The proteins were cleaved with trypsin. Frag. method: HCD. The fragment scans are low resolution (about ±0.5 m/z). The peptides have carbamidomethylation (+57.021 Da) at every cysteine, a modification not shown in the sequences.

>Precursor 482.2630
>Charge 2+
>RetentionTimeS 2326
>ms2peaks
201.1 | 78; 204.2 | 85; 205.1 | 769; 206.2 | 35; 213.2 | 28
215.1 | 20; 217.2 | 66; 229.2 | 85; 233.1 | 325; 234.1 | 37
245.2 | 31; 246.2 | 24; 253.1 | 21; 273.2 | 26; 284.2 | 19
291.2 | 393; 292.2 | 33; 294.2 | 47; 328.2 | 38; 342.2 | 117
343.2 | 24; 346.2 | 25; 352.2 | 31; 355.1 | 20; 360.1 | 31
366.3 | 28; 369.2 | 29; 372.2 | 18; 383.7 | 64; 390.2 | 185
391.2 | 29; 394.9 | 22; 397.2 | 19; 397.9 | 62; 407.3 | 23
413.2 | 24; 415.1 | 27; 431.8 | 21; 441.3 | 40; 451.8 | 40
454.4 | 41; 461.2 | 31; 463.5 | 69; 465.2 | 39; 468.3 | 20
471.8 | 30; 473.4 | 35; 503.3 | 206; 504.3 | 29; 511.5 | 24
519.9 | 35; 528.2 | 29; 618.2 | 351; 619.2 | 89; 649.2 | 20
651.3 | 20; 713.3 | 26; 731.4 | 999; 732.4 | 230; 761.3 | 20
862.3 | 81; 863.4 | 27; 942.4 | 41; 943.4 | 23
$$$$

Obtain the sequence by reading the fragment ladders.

The precursor ion (m/z 482.2630, charge 2+) has a neutral mass of 962.511 Da.

y ladder (C-terminus first), start = water + proton (19.018):
y2 204.2: +185.2 = possibly A + N, or G + K/Q
y3 291.2: +87.0 = S
y4 390.2: +99.0 = V
y5 503.3: +113.1 = L/I
y6 618.2: +114.9 = D
y7 731.4: +113.2 = L/I
y8 862.3: +130.9 = M
From the last y ion to the whole peptide (MH+): 101.2 = T

Reading the b ions from the N-terminus, with a proton (1.007) as the start:
b2 233.1: +232.1 = possibly M + T
b3 346.2: +113.1 = L/I
b4 461.2: +115.0 = D

The steps fix TMLDLVS[185.2], where a mass stands for residues that they leave open. L stands for leucine or isoleucine, which have the same mass.

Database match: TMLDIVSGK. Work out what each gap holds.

Gap 185.2 -> GK (185.116)
The whole peptide comes to 962.511 Da, against 962.511 measured.

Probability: 99%
Assigned peaks: [(204.2, "y2"), (205.1, "a2"), (215.1, "b2-H2O"), (233.1, "b2"), (273.2, "y3-H2O"), (291.2, "y3"), (328.2, "b3-H2O"), (346.2, "b3"), (372.2, "y4-H2O"), (390.2, "y4"), (391.2, "y4 M+1"), (461.2, "b4"), (503.3, "y5"), (504.3, "y5 M+1"), (618.2, "y6"), (619.2, "y6 M+1"), (713.3, "y7-H2O"), (731.4, "y7"), (732.4, "y7 M+1"), (862.3, "y8"), (863.4, "y8 M+1")]